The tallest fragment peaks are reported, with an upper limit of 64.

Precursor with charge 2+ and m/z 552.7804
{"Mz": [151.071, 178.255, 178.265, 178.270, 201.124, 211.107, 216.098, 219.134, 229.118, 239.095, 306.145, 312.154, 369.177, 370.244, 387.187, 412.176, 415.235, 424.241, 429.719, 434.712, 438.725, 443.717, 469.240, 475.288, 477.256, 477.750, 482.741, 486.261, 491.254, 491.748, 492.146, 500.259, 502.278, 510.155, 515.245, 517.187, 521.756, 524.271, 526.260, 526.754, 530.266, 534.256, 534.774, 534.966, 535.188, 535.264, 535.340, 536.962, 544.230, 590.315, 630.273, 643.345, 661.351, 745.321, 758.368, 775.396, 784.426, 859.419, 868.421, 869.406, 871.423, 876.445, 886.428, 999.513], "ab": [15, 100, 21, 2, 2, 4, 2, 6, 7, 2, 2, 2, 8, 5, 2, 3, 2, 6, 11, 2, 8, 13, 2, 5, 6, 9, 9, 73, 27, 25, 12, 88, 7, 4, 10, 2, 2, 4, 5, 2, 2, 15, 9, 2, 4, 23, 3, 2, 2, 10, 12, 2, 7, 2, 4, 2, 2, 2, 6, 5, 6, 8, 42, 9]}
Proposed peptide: LDTNADKQLS (99%)
PTMs: none
Calculated monoisotopic mass: 1103.5459 Da
Precursor mass error: +0.3 ppm
Share of listed intensity explained: 46%
Protein: Protein S100-A9 (S100A9, P06702)
Position in protein: 66-75
Precursor neutral mass: 1103.546 Da
Order taken from the database: L1-D2
What each peak is: b9^2+ at 500.259; b8 at 886.428; b9-18^2+ at 491.254; b9-17^2+ at 491.748; b8^2+ at 443.717; b6 at 630.273; y8-18^2+ at 429.719; b5 at 515.245; y5 at 590.315; b9 at 999.513; y8 at 876.445; y8^2+ at 438.725; y6 at 661.351; b2 at 229.118; b8-18 at 868.421; y2 at 219.134; b8-17 at 869.406; int(KQL) at 370.244; y4 at 475.288; b7 at 758.368; b2-18 at 211.107; y7 at 775.396; b8-18^2+ at 434.712; a2 at 201.124; b3-18 at 312.154; y8-17 at 859.419; y6-18 at 643.345; int(TN) at 216.098

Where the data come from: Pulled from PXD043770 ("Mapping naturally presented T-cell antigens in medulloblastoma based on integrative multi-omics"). The sample analysed here came from Homo sapiens. Experimental condition: material: brain tumor tissue; clinical group: medulloblastoma; extract: HLA class I immunoprecipitation (W6/32). Measurement was carried out with no protease digestion. How were the spectra acquired? On Orbitrap Fusion Lumos, using CID.